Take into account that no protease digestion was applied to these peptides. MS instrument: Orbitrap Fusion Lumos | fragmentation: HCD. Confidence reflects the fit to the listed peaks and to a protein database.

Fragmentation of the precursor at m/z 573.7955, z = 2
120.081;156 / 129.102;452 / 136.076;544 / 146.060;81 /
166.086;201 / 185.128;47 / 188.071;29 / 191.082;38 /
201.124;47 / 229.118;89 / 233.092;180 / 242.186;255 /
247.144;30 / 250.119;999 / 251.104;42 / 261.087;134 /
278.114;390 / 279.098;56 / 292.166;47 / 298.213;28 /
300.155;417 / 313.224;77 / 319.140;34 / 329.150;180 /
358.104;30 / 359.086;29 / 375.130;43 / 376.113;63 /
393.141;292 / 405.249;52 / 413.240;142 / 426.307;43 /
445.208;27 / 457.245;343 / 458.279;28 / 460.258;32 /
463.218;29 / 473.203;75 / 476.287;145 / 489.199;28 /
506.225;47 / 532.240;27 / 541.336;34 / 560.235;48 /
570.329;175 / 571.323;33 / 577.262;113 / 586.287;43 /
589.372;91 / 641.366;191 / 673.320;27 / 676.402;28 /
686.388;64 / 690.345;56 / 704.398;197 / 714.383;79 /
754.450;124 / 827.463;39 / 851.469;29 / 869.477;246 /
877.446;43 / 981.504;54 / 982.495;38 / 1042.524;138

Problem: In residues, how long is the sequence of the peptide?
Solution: Residue count: 9.

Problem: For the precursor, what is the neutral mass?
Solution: The value is 1145.576 Da, the product of (m/z − 1.00728) and 2.

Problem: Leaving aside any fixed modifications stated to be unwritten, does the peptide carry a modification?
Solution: No, none.

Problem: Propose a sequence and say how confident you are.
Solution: NYDLALKYF, probability 0.99

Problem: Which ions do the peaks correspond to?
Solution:
166.086,y1
329.150,y2
457.245,y3
570.329,y4
641.366,y5
754.450,y6
869.477,y7
278.114,b2
393.141,b3
506.225,b4
577.262,b5
690.345,b6
981.504,b8
851.469,y7-H2O
261.087,b2-NH3
375.130,b3-H2O
376.113,b3-NH3
489.199,b4-NH3
560.235,b5-NH3
673.320,b6-NH3
250.119,a2
185.128,internal LA
201.124,internal DL-CO
229.118,internal DL
242.186,internal LK
251.104,internal YD-CO
279.098,internal YD
292.166,internal KY
298.213,internal LAL
300.155,internal DLA
313.224,internal ALK
405.249,internal LKY
413.240,internal DLAL
426.307,internal LALK
463.218,internal YDLA
476.287,internal ALKY
120.081,immonium F
136.076,immonium Y

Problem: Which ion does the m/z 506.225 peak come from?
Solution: Peak at m/z 506.225, assigned b4: the first 4 residues (NYDL), charge 1+.

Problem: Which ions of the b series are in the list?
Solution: b2, b3, b4, b5, b6 and b8.

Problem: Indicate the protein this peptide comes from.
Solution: Protein sel-1 homolog 1 (SEL1L, Q9UBV2), residues 466 to 474.